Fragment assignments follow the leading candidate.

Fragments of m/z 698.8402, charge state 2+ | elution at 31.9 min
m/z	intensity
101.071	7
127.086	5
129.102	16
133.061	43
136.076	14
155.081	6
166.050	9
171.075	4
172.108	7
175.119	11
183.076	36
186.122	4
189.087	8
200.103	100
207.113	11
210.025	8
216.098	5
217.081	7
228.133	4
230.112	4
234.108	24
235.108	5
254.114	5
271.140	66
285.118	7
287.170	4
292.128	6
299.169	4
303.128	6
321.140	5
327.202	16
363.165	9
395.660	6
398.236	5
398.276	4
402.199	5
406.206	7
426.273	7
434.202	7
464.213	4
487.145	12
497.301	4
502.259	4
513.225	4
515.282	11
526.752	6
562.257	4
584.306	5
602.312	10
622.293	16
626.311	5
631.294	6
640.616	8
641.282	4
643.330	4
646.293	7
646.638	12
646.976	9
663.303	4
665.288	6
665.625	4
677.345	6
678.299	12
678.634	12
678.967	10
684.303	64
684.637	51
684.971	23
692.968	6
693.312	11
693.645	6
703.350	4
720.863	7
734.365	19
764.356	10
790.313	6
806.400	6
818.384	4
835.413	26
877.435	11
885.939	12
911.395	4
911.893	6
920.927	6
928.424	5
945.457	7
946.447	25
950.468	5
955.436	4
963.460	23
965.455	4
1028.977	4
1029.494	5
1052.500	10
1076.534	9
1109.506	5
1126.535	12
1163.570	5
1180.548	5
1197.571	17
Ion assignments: 133.061 y1 | 234.108 y2 | 321.140 y3 | 677.345 y6 | 734.365 y7 | 835.413 y8 | 1126.535 y10 | 1197.571 y11 | 200.103 b2 | 271.140 b3 | 434.202 b4 | 562.257 b5 | 663.303 b6 | 963.460 b9 | 1076.534 b10 | 1163.570 b11 | 216.098 y2-H2O | 217.081 y2-NH3 | 303.128 y3-H2O | 818.384 y8-NH3 | 946.447 y9-NH3 | 1109.506 y10-NH3 | 1180.548 y11-NH3 | 183.076 b2-NH3 | 254.114 b3-NH3 | 172.108 a2 | 406.206 a4 | 171.075 internal ST-H2O | 186.122 internal GK | 189.087 internal ST | 207.113 internal AY-CO | 230.112 internal QT | 235.108 internal AY | 287.170 internal TGK | 292.128 internal YQ | 363.165 internal QAY | 402.199 internal TGKD | 464.213 internal AYQT | 101.071 imm(Q) | 136.076 imm(Y)
Peptide matches:
#1 AQAYQTGKDISTN (0.99)
Elemental formula: C58H93N17O23; Mass error: +2.0 ppm; Taxon: Homo sapiens; Residues the ladder does not order: A1-Q2, K8-D9

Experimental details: Sample species: Homo sapiens. Frozen tissue, N-glycan release, ethanol protein precipitation; urea denaturation, DTT/IAA, Lys-C/trypsin digestion, C18 desalting; nanoAcquity UHPLC with Q Exactive Plus, data-dependent acquisition (top 15), label-free, technical triplicates. Experimental condition: material: lung tissue; clinical group: adjacent non-malignant lung tissue; method: nanoLC-MS/MS, Q Exactive Plus, data-dependent, label-free. The fragmentation method was HCD.